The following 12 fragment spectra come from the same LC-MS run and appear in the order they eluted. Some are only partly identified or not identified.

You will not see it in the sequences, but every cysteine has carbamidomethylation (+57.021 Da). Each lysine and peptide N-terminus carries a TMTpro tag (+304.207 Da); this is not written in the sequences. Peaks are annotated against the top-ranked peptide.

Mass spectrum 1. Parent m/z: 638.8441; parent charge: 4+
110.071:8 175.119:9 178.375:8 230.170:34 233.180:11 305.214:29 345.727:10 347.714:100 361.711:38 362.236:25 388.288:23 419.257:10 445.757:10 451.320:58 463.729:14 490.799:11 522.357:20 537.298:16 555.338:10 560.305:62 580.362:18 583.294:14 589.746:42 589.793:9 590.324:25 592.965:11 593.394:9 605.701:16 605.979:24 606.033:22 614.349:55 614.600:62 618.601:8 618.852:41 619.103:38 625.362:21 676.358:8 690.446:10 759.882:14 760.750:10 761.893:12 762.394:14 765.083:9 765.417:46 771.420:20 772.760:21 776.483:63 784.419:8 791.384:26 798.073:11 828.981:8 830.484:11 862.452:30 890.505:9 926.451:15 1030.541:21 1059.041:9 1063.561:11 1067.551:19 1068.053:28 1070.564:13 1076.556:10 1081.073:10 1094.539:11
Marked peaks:
* 451.32 = y1
* 580.36 = y2
* 776.48 = y4
* 1067.55 = y12++
* 419.26 = b1
* 676.36 = b3
* 791.38 = b4
* 537.30 = b8+++
* 592.97 = b9+++
* 926.45 = y5-NH3
* 463.73 = y5-NH3++
* 1059.04 = y12-NH3++
* 614.35 = precursor-H3PO4++++
* 305.21 = whole tag
* 614.60 = precursor-H3PO4++++ iso1
* 1068.05 = y12++ iso1
Suggested sequence: NQEDEKTRS[Phospho]PVEK [0.90] / NQEDEKT[Phospho]RSPVEK [0.05]

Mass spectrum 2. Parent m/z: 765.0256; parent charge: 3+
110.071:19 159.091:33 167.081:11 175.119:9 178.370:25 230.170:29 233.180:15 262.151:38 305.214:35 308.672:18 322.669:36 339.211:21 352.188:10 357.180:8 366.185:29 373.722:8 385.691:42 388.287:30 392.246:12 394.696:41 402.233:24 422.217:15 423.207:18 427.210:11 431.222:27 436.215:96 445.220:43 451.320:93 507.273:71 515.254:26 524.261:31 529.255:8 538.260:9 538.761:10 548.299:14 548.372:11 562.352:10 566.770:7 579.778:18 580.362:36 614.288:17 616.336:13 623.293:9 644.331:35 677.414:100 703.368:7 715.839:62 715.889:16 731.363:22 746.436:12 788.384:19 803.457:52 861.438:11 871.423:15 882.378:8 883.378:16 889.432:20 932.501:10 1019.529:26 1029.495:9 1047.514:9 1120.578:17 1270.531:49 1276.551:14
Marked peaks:
* 451.32 = y1
* 580.36 = y2
* 677.41 = y3
* 339.21 = y3++
* 392.25 = b1
* 507.27 = b2
* 644.33 = b3
* 322.67 = b3++
* 731.36 = b4
* 366.19 = b4++
* 788.38 = b5
* 394.70 = b5++
* 889.43 = b6
* 445.22 = b6++
* 538.26 = b7++
* 562.35 = y2-H2O
* 746.44 = y4-H3PO4
* 373.72 = y4-H3PO4++
* 803.46 = y5-H3PO4
* 402.23 = y5-H3PO4++
* 932.50 = y6-H3PO4
* 1019.53 = y7-H3PO4
* 1120.58 = y8-H3PO4
* 357.18 = b4-H2O++
* 385.69 = b5-H2O++
* 871.42 = b6-H2O
* 436.22 = b6-H2O++
* 529.26 = b7-H2O++
* 579.78 = b8-H2O++
* 623.29 = b9-H2O++
* 616.34 = a3
* 703.37 = a4
* 861.44 = a6
* 110.07 = imm. H
* 159.09 = imm. W
* 305.21 = whole tag
* 538.76 = b7++ iso1
Suggested sequence: SDHSGTWTSEGS[Phospho]PEK [0.99]

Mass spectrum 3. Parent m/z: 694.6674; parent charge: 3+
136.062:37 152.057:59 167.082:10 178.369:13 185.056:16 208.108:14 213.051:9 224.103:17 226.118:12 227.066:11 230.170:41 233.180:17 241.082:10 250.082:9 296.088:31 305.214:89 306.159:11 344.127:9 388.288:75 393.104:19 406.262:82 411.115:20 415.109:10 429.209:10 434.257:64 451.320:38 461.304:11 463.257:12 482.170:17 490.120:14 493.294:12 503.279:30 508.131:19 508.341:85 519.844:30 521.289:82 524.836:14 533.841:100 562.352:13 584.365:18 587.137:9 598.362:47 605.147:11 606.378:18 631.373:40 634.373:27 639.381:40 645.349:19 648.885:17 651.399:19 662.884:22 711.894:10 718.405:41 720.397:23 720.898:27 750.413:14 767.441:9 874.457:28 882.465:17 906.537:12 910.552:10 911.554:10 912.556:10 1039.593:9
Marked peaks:
* 451.32 = y1
* 508.34 = y2
* 639.38 = y3
* 767.44 = y4
* 882.47 = y5
* 406.26 = b1
* 631.37 = b3
* 718.41 = b4
* 750.41 = y4-NH3
* 874.46 = b6-H3PO4
* 344.13 = int PMD
* 305.21 = whole tag
Suggested sequence: TPQSSS[Phospho]PMDQMGK [0.70] / TPQSS[Phospho]SPMDQMGK [0.30]

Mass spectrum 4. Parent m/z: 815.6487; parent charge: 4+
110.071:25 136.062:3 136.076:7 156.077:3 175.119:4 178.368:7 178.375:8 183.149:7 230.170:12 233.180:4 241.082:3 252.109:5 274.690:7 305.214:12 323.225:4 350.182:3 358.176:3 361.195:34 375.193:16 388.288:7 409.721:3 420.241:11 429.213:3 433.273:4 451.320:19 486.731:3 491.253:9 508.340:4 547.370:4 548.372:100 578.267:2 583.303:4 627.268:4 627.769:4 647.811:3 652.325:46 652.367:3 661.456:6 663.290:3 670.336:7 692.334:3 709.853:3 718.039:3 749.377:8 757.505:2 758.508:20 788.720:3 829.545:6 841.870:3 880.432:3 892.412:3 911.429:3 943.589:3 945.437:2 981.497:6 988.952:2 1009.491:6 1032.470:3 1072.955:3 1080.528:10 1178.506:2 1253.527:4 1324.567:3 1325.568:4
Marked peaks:
* 451.32 = y1
* 548.37 = y2
* 274.69 = y2++
* 661.46 = y3
* 758.51 = y4
* 829.55 = y5
* 943.59 = y6
* 420.24 = b1
* 583.30 = b2
* 1178.51 = b7
* 652.33 = b3-H3PO4
* 749.38 = b4-H3PO4
* 1009.49 = b6-H3PO4
* 1080.53 = b7-H3PO4
* 252.11 = int HN
* 358.18 = int PPY
* 429.21 = int PPYA
* 578.27 = int PSHQQ
* 110.07 = imm. H
* 136.08 = imm. Y
* 305.21 = whole tag
Suggested sequence: DYS[Phospho]PPYAPSHQQYSSSHNAPLPK [0.99]

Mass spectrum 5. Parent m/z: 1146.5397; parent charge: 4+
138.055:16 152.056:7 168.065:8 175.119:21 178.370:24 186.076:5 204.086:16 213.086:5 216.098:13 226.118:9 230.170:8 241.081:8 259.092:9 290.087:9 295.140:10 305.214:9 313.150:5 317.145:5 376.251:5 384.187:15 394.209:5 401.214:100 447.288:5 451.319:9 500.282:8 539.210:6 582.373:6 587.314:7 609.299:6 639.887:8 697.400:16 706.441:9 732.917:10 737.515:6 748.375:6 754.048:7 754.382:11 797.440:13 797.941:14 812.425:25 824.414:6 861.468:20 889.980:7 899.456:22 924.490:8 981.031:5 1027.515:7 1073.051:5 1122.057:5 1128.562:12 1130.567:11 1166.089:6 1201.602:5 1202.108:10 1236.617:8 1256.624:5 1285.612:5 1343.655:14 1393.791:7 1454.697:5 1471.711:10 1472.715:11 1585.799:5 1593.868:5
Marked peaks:
* 175.12 = y1
* 401.21 = y3
* 500.28 = y4
* 587.31 = y5
* 812.43 = y7
* 899.46 = y8
* 1027.52 = y9
* 1128.56 = y10
* 1256.62 = y11
* 1343.66 = y12
* 1471.71 = y13
* 737.52 = b1
* 582.37 = b5++
* 639.89 = b6++
* 1393.79 = b7
* 697.40 = b7++
* 732.92 = b8++
* 1593.87 = b9
* 797.44 = b9++
* 861.47 = b10++
* 889.98 = b11++
* 384.19 = y3-NH3
* 1454.70 = y13-NH3
* 924.49 = b12-H3PO4++
* 981.03 = b13-H3PO4++
* 216.10 = int QS
* 226.12 = int PQ
* 295.14 = int QSP-H2O
* 313.15 = int QSP
* 317.15 = int SQT
* 305.21 = whole tag
* 797.94 = b9++ iso1
* 1472.72 = y13 iso1
Suggested sequence: KQQGLDDAEQGS[Phospho]LSDDAASVS[Phospho]QIQSQTQSPQSVPER [0.35] / KQQGLDDAEQGS[Phospho]LSDDAAS[Phospho]VSQIQSQTQSPQSVPER [0.35] / KQQGLDDAEQGS[Phospho]LS[Phospho]DDAASVSQIQSQTQSPQSVPER [0.25]

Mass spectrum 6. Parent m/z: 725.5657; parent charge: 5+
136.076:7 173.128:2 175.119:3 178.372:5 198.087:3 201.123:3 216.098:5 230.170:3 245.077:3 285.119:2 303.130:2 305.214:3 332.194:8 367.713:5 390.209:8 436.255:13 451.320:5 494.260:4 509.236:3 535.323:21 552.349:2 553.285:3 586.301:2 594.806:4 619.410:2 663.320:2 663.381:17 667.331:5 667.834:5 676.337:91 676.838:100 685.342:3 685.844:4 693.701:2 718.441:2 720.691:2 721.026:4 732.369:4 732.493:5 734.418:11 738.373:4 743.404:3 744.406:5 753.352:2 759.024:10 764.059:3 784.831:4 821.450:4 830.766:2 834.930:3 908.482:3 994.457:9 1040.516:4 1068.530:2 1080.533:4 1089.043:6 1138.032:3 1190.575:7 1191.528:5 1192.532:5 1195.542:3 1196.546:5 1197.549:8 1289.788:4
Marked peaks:
* 175.12 = y1
* 390.21 = y3
* 994.46 = y9
* 1190.58 = y11
* 1138.03 = y20++
* 759.02 = y20+++
* 436.26 = b1
* 535.32 = b2
* 663.38 = b3
* 734.42 = b4
* 821.45 = b5
* 908.48 = b6
* 1040.52 = b26+++
* 834.93 = y15-H3PO4++
* 1089.04 = y20-H3PO4++
* 285.12 = int SSQ-H2O
* 303.13 = int SSQ
* 509.24 = int PPAQD
* 305.21 = whole tag
Suggested sequence: MVQASSQSLLPPAQDRPRS[Phospho]PVPSAFSDQSR [0.90]

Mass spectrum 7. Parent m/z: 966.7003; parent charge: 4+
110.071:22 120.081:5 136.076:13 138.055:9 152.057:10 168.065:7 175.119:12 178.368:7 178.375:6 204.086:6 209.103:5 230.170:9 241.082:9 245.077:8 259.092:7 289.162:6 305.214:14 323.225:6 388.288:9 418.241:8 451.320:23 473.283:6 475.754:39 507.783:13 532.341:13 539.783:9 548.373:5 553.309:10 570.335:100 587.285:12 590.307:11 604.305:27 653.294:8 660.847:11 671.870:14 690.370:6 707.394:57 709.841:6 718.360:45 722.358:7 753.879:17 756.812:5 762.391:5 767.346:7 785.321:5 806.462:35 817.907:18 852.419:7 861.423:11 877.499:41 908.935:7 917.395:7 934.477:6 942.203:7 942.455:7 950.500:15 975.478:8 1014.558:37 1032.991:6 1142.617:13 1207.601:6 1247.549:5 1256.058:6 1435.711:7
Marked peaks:
* 175.12 = y1
* 289.16 = y2
* 473.28 = y4
* 570.34 = y5
* 707.39 = y6
* 806.46 = y7
* 877.50 = y8
* 1014.56 = y9
* 507.78 = y9++
* 1142.62 = y10
* 671.87 = y12++
* 908.94 = y16++
* 653.29 = b8++
* 709.84 = b9++
* 767.35 = b10++
* 553.31 = y5-NH3
* 690.37 = y6-NH3
* 418.24 = b5-H3PO4++
* 950.50 = b6-H3PO4
* 475.75 = b6-H3PO4++
* 539.78 = b7-H3PO4++
* 1207.60 = b8-H3PO4
* 604.31 = b8-H3PO4++
* 660.85 = b9-H3PO4++
* 1435.71 = b10-H3PO4
* 718.36 = b10-H3PO4++
* 753.88 = b11-H3PO4++
* 817.91 = b12-H3PO4++
* 861.42 = b13-H3PO4++
* 975.48 = b15-H3PO4++
* 1032.99 = b16-H3PO4++
* 1256.06 = b20-H3PO4++
* 942.20 = precursor-H3PO4++++
* 209.10 = int HA
* 245.08 = int DE
* 110.07 = imm. H
* 120.08 = imm. F
* 305.21 = whole tag
* 942.46 = precursor-H3PO4++++ iso1
Suggested sequence: RGTFS[Phospho]DQELDAQSLDDEDDSLQHAVHPALNR [0.75] / RGT[Phospho]FSDQELDAQSLDDEDDSLQHAVHPALNR [0.20]

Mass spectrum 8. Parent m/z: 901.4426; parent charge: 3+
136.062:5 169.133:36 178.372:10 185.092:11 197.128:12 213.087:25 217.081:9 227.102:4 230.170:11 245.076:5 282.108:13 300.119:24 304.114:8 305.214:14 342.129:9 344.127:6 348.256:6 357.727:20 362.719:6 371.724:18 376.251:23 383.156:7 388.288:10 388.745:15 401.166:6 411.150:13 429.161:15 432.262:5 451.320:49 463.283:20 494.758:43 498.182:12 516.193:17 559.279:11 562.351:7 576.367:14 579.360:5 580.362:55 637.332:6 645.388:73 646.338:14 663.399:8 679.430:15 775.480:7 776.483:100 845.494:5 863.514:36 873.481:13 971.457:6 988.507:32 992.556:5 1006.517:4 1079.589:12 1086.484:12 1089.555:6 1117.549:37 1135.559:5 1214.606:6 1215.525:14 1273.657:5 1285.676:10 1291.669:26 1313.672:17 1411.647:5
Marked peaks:
* 451.32 = y1
* 580.36 = y2
* 679.43 = y3
* 776.48 = y4
* 388.75 = y4++
* 863.51 = y5
* 432.26 = y5++
* 992.56 = y6
* 1079.59 = y7
* 1291.67 = y9
* 646.34 = y9++
* 376.25 = b1
* 463.28 = b2
* 576.37 = b3
* 971.46 = b6
* 1086.48 = b7
* 1215.53 = b8
* 1411.65 = b10
* 562.35 = y2-H2O
* 1273.66 = y9-H2O
* 637.33 = y9-H2O++
* 645.39 = b4-H3PO4
* 873.48 = b6-H3PO4
* 988.51 = b7-H3PO4
* 1117.55 = b8-H3PO4
* 1214.61 = b9-H3PO4
* 1313.67 = b10-H3PO4
* 348.26 = a1
* 169.13 = int PV-CO
* 185.09 = int SP
* 197.13 = int PV
* 213.09 = int PD
* 217.08 = int SE
* 227.10 = int EP
* 245.08 = int DE
* 282.11 = int PDS-H2O
* 300.12 = int PDS
* 304.11 = int SES
* 342.13 = int DEP
* 344.13 = int PMD
* 401.17 = int SESP
* 429.16 = int PDSE
* 516.19 = int PDSES
* 305.21 = whole tag
Suggested sequence: ASLS[Phospho]PMDEPVPDSESPVEK [0.99]

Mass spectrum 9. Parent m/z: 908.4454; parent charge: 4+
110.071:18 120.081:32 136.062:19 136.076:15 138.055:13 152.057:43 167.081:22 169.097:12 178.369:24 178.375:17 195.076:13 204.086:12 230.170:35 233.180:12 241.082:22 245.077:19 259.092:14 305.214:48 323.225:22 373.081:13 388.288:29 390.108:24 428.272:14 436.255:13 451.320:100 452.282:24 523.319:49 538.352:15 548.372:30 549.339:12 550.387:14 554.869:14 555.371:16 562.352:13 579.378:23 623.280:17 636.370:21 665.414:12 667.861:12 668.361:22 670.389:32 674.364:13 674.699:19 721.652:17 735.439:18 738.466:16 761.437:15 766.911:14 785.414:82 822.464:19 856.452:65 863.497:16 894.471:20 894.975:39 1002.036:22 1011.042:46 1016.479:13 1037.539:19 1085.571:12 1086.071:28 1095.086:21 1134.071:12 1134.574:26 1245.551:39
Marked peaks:
* 451.32 = y1
* 579.38 = y2
* 822.46 = y5
* 452.28 = b1
* 523.32 = b2
* 670.39 = b3
* 785.41 = b4
* 856.45 = b5
* 1016.48 = b6
* 1245.55 = b8
* 1134.57 = b15++
* 562.35 = y2-NH3
* 1011.04 = y14-H3PO4++
* 1095.09 = y16-H3PO4++
* 390.11 = int CND
* 120.08 = imm. F
* 305.21 = whole tag
Suggested sequence: FAFDACNDVPAPPKESSAS[Phospho]EGADQK [0.40] / FAFDACNDVPAPPKESS[Phospho]ASEGADQK [0.30] / FAFDACNDVPAPPKES[Phospho]SASEGADQK [0.30]

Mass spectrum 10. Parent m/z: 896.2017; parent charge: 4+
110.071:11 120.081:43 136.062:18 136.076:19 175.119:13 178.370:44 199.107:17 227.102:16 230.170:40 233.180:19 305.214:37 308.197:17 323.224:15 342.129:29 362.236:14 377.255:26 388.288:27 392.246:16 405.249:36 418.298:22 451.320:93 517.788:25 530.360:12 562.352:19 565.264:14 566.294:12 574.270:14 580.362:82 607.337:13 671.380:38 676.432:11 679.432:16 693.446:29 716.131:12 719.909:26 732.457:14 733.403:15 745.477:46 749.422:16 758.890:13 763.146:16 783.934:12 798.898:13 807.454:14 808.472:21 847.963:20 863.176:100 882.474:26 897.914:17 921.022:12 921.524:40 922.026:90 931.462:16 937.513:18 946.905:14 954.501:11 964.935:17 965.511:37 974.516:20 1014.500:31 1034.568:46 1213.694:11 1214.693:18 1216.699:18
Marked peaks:
* 451.32 = y1
* 580.36 = y2
* 693.45 = y3
* 808.47 = y4
* 937.51 = y5
* 1034.57 = y6
* 517.79 = y6++
* 671.38 = y9++
* 719.91 = y10++
* 392.25 = b1
* 607.34 = b3
* 807.45 = b5
* 749.42 = b8++
* 562.35 = y2-H2O
* 783.93 = b9-H3PO4++
* 847.96 = b10-H3PO4++
* 931.46 = b11-H3PO4++
* 308.20 = int PPL
* 342.13 = int PED
* 405.25 = int PPPL
* 305.21 = whole tag
Suggested sequence: SSQSLEEKS[Phospho]QS[Phospho]PSPPPLPEDLEK [0.80] / SSQSLEEKS[Phospho]QSPS[Phospho]PPPLPEDLEK [0.10]

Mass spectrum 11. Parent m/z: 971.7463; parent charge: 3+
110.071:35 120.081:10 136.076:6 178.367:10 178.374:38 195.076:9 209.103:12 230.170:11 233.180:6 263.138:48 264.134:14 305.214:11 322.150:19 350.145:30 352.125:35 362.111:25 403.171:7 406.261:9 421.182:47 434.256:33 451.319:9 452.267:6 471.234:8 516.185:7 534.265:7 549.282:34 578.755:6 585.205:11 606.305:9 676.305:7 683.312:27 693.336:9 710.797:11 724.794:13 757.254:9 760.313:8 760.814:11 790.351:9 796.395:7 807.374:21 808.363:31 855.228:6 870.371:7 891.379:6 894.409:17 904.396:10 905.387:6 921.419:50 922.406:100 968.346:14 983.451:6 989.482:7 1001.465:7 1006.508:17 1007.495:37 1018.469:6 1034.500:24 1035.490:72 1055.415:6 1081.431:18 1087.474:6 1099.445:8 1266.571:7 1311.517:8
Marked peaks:
* 263.14 = y2
* 471.23 = y4
* 683.31 = y6
* 796.40 = y7
* 434.26 = b1
* 807.37 = b5
* 921.42 = b6
* 1034.50 = b7
* 1007.50 = y9-H3PO4
* 1266.57 = y12-H3PO4
* 891.38 = y17-H3PO4++
* 790.35 = b5-NH3
* 904.40 = b6-NH3
* 406.26 = a1
* 1006.51 = a7
* 350.15 = int PDH
* 362.11 = int PPS[Phospho]
* 421.18 = int PDHA
* 516.19 = int PPS[Phospho]PG
* 110.07 = imm. H
* 120.08 = imm. F
* 305.21 = whole tag
Suggested sequence: ENGSDNLPPS[Phospho]PGSGDQT[Phospho]LPDHAPF [0.60] / ENGSDNLPPS[Phospho]PGS[Phospho]GDQTLPDHAPF [0.25]

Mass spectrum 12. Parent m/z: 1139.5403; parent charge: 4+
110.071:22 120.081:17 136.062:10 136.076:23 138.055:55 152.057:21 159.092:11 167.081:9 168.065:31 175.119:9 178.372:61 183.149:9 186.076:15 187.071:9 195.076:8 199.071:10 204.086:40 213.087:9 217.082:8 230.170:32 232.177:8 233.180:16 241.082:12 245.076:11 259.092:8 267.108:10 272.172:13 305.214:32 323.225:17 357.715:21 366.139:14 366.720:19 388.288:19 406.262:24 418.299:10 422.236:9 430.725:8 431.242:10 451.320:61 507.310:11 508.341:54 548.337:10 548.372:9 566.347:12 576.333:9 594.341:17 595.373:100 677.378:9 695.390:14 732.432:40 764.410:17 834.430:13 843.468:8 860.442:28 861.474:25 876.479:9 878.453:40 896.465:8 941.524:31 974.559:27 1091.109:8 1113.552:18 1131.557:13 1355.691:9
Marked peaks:
* 451.32 = y1
* 508.34 = y2
* 595.37 = y3
* 732.43 = y4
* 366.72 = y4++
* 861.47 = y5
* 431.24 = y5++
* 974.56 = y6
* 406.26 = b1
* 507.31 = b2
* 594.34 = b3
* 695.39 = b4
* 896.47 = b6
* 357.72 = y4-H2O++
* 843.47 = y5-H2O
* 422.24 = y5-H2O++
* 576.33 = b3-H2O
* 677.38 = b4-H2O
* 764.41 = b5-H2O
* 878.45 = b6-H2O
* 566.35 = a3
* 187.07 = int DA
* 199.07 = int TD-H2O
* 213.09 = int PD
* 217.08 = int TD
* 267.11 = int EH
* 548.34 = int KD
* 110.07 = imm. H
* 120.08 = imm. F
* 136.08 = imm. Y
* 159.09 = imm. W
* 305.21 = whole tag
Suggested sequence: TTSTSNPS[Phospho]S[Phospho]PAPDWYKDFVTDTDAEVLEHSGK [0.35] / TTSTS[Phospho]NPSS[Phospho]PAPDWYKDFVTDTDAEVLEHSGK [0.15] / TTSTSNPSS[Phospho]PAPDWYKDFVT[Phospho]DTDAEVLEHSGK [0.10] / TTSTSNPSS[Phospho]PAPDWYKDFVTDT[Phospho]DAEVLEHSGK [0.10]

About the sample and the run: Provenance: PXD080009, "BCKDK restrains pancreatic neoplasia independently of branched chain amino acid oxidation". Origin (species): Mus musculus. Recorded for this sample: material: pancreas tissue; extract: phosphopeptide enrichment (Fe-NTA). Digested with trypsin. Peptides were fragmented with HCD and the spectra were recorded on Orbitrap Fusion Lumos.